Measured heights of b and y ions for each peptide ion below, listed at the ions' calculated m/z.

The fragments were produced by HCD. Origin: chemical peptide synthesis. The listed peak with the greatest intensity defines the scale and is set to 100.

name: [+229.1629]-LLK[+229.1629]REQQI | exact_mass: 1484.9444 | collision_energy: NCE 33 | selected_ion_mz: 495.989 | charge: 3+
# m/z  Intensity  Ion
132.102  19  y1
260.160  12  y2
343.254  35  b1
407.302  100  b3^2
456.338  14  b2
485.352  19  b4^2
515.814  14  y6^2
549.874  65  b5^2
572.356  39  y7^2
613.903  30  b6^2
677.932  11  b7^2
//

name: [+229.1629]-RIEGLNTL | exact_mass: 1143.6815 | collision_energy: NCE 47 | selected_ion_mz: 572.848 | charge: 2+
# m/z  Intensity  Ion
132.102  47  y1
233.150  40  y2
343.213  79  b4^2
386.271  100  b1
399.755  21  b5^2
456.777  41  b6^2
499.355  5  b2
507.301  2  b7^2
628.398  28  b3
685.419  44  b4
759.425  2  y7
798.503  14  b5
912.546  13  b6
//

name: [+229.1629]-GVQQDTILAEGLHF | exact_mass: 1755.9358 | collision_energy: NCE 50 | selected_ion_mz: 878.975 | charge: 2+
# m/z  Intensity  Ion
166.086  2  y1
287.192  90  b1
303.145  46  y2
386.260  100  b2
514.319  77  b3
642.377  19  b4
757.404  89  b5
858.452  33  b6
971.536  7  b7
//

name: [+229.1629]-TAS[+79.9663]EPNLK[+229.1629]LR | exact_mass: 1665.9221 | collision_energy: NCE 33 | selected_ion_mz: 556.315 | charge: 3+
# m/z  Intensity  Ion
175.119  17  y1
288.203  1  y2
331.218  3  b1
379.776  2  y4^2
402.255  2  b2
436.798  1  y5^2
485.324  100  y6^2
549.845  20  y7^2
690.370  1  b8^2
746.912  2  b9^2
//

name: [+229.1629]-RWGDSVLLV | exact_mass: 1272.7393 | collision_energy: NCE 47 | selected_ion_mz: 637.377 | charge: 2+
# m/z  Intensity  Ion
118.086  3  y1
231.170  9  y2
344.254  13  y3
372.703  100  b4^2
386.271  10  b1
416.219  38  b5^2
465.753  10  b6^2
522.295  2  b7^2
629.372  3  b3
744.399  34  b4
831.431  17  b5
930.500  6  b6
1043.583  1  b7
//

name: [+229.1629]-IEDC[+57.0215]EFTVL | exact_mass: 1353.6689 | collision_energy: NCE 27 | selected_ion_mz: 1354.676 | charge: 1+
# m/z  Intensity  Ion
343.254  17  b1
472.297  22  b2
587.324  72  b3
747.354  17  b4
876.397  64  b5
1023.465  63  b6
1124.513  80  b7
1223.582  100  b8
//

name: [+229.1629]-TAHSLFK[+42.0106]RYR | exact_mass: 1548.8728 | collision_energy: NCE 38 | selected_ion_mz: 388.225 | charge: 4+
# m/z  Intensity  Ion
175.119  34  y1
270.161  18  b3^2
313.677  15  b4^2
331.218  99  b1
332.698  3  y4^2
338.182  20  y2
383.549  3  y8^3
402.255  100  b2
406.232  20  y5^2
462.774  29  y6^2
494.283  3  y3
506.290  67  y7^2
539.314  4  b3
574.820  6  y8^2
610.338  4  y9^2
811.457  3  y5
//

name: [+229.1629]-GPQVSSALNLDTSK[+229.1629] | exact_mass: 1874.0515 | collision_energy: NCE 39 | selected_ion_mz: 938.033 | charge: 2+
# m/z  Intensity  Ion
287.192  51  b1
376.276  49  y1
384.244  6  b2
463.308  38  y2
512.303  70  b3
564.355  100  y3
611.371  49  b4
679.382  25  y4
698.403  25  b5
785.435  21  b6
792.466  15  y5
856.473  30  b7
906.509  21  y6
969.557  18  b8
1019.593  12  y7
1083.600  18  b9
1090.631  8  y8
1177.663  8  y9
1196.684  6  b10
1264.695  16  y10
1311.711  17  b11
1363.763  4  y11
1412.758  2  b12
1588.874  2  y13
//

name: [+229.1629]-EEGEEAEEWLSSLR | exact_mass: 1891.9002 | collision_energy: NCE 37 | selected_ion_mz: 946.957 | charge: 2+
# m/z  Intensity  Ion
175.119  57  y1
288.203  10  y2
359.213  100  b1
375.235  8  y3
462.267  14  y4
488.255  32  b2
545.277  9  b3
575.351  11  y5
674.319  26  b4
761.430  36  y6
803.362  37  b5
874.399  29  b6
890.473  19  y7
1003.442  32  b7
1019.516  8  y8
1090.553  24  y9
1132.484  76  b8
1219.595  12  y10
1318.564  18  b9
1348.638  6  y11
1405.659  21  y12
1431.648  5  b10
1518.680  5  b11
1534.702  19  y13
1718.796  10  b13
//